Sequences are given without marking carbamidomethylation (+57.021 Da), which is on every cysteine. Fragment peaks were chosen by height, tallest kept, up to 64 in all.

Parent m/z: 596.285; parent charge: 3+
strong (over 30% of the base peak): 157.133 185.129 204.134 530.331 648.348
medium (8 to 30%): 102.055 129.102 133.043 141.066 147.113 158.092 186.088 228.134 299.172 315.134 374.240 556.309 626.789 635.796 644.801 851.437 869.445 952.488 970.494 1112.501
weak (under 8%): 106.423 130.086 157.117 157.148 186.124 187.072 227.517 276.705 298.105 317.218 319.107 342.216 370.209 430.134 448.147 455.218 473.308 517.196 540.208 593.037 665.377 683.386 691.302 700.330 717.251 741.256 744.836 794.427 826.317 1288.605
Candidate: ALNAEGTCTGEH(+15.99)GVGIGK, probability 90%
PTMs: oxidation on H12; Calculated mass: 1785.8316 Da; Backbone bonds with an ion: 13 of 17; Protein match: D-lactate dehydrogenase [cytochrome] 1, mitochondrial (DLD1, P32891); Neutral mass: 1785.833 Da; Residues the ladder does not order: A1-L2, G6-C8, G10-E11
What each peak is: {"a(2)": 157.133, "y(6)": 530.331, "b(2)": 185.129, "y(2)": 204.134, "NA-28 internal": 158.092, "b(3)": 299.172, "y(4)": 374.240, "NA internal": 186.088, "y(13)-18(2+)": 635.796, "y(13)(2+)": 644.801, "y(10)-18": 952.488, "y(9)-18": 851.437, "y(1)-18": 129.102, "immonium C(cam)": 133.043, "LN internal": 228.134, "y(1)": 147.113, "immonium E": 102.055, "y(9)": 869.445, "y(10)": 970.494, "y(2)-18": 186.124, "y(5)": 473.308, "y(13)": 1288.605, "a(4)": 342.216, "y(7)": 683.386, "y(3)": 317.218, "GTC internal": 319.107, "y(1)-17": 130.086, "b(4)": 370.209, "y(15)(2+)": 744.836, "EG internal": 187.072, "EGTC internal": 448.147}

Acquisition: Taxonomy: Saccharomyces cerevisiae. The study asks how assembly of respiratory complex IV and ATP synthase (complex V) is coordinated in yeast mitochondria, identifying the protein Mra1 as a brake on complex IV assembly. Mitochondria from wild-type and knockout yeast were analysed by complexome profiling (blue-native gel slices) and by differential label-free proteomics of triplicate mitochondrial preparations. Experimental condition: material: mitochondria. Cleaved with trypsin. Tandem mass spectra were obtained on Orbitrap Exploris 480.